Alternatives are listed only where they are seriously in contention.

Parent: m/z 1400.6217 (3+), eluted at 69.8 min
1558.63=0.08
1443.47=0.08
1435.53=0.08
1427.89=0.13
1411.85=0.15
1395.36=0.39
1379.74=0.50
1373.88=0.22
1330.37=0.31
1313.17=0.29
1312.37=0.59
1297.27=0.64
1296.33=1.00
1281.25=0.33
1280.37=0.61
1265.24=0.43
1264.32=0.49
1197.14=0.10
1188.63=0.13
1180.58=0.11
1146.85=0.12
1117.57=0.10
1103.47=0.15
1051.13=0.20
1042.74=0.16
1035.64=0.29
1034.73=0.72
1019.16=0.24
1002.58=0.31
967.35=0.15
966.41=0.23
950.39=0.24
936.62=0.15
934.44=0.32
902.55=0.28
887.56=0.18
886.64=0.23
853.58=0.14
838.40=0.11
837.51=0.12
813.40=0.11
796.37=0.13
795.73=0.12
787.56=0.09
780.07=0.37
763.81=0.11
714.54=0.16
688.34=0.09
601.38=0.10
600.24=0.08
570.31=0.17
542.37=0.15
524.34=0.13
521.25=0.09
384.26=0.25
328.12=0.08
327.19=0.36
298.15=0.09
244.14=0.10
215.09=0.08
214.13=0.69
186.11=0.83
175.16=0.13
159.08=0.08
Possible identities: none found
Neutral mass: 4198.843 Da

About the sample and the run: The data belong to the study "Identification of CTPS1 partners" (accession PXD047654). Organism: Homo sapiens. The study asks which proteins associate with the CTP synthetase CTPS1. GFP-tagged CTPS1 or GFP alone was stably expressed in CTPS1-knockout HEK293T cells and pulled down with anti-GFP beads for interactor identification by LC-MS/MS, with four independent samples per bait. Sample conditions: strain: HEK293T; material: cells; extract: GFP-Trap immunoprecipitate, on-bead tryptic digest. The protease here was trypsin. Setup: Orbitrap Fusion, HCD. The fragment scans are low resolution (about ±0.5 m/z).